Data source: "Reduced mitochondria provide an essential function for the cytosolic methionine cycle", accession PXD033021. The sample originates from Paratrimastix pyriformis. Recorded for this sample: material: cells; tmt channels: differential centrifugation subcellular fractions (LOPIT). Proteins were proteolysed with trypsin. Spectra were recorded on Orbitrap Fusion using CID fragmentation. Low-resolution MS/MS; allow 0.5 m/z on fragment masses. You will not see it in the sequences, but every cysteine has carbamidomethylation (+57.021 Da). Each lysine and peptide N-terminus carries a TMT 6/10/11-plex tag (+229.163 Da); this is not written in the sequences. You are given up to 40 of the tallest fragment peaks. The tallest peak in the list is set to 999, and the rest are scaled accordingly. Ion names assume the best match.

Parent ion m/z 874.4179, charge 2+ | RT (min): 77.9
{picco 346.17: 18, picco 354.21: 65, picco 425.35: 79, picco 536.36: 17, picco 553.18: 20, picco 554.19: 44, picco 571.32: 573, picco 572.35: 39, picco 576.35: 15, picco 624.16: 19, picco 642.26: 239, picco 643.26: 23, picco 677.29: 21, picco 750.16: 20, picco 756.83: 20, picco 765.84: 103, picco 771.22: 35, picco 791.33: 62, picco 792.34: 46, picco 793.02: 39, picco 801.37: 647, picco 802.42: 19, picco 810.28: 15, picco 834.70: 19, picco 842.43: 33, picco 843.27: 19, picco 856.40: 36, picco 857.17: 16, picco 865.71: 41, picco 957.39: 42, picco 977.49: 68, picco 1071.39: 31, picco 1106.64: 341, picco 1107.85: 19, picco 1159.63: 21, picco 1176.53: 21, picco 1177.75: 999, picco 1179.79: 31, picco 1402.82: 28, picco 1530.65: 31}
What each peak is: y3 +QAQ (346.17) | y5 +PQ (571.32) | y6 +A (642.26) | y7 +E (771.22) | y8 +W (957.39) | y9 +N (1071.39) | b3 +QM(ox)A (576.35) | b4 +T (677.29) | b5 +N (791.33) | b6 +W (977.49) | b7 +E (1106.64) | b8 +A (1177.75) | b10 +PQ (1402.82) | b11 +Q (1530.65) | b11++ (765.84) | y5-H2O (553.18) | y5-NH3 (554.19) | b8-H2O (1159.63) | y5 isotope (572.35) | y6 isotope (643.26)
Call: QM(ox)ATNWEAPQQAQ (99%)
PTMs: oxidation on M2
Molecular formula: C71[13C]4H115N20[15N]O25S
Monoisotopic mass: 1746.8198 Da
Precursor mass error: +0.8 ppm
Cleavages seen: 8 of 12
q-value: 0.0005
Measured neutral mass: 1746.821 Da
Specificity: one end was not made by the enzyme